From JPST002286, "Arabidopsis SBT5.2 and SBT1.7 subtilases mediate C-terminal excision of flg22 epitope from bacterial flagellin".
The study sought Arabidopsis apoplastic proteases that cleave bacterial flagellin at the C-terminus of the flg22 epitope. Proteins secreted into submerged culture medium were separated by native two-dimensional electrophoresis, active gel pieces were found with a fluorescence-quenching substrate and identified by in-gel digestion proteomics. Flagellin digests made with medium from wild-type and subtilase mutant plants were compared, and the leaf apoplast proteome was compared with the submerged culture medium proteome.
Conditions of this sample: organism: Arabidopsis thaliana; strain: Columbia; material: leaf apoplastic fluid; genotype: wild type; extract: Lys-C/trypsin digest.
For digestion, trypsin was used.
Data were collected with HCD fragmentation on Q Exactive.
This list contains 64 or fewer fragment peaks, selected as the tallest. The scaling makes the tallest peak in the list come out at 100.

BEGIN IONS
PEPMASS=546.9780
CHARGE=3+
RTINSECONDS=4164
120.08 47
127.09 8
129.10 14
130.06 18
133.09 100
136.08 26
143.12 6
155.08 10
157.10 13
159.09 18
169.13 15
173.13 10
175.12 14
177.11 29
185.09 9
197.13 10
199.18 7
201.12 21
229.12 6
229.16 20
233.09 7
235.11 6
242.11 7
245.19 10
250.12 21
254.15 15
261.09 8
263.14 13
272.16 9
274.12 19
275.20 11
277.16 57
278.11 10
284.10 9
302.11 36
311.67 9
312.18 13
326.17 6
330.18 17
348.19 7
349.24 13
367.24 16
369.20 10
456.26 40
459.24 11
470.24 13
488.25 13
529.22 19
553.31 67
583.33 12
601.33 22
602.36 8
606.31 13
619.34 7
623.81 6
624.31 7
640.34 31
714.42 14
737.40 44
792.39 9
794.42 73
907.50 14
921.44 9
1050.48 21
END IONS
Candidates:
- ISFLGTLIGPSPPSPR [confident]
Modifications: none | Precursor error: -1.2 ppm | Intensity explained: 49% | Bonds covered: 10 of 15 | Measured neutral mass: 1637.912 Da
Peak annotations: y1 175.12 | y4 456.26 | y5 553.31 | y5^2 277.16 | y6 640.34 | y7 737.40 | y7^2 369.20 | y8 794.42 | y9 907.50 | b2 201.12 | b3 348.19 | b6 619.34 | y6-H2O^2 311.67 | b3-H2O 330.18 | b6-H2O 601.33 | b7-H2O 714.42 | a2 173.13 | internal GP-CO 127.09 | internal GP 155.08 | internal PS-CO 157.10 | internal PS 185.09 | internal SF 235.11 | internal GPS 242.11 | internal LGT-H2O 254.15 | internal LGT 272.16 | imm(F) 120.08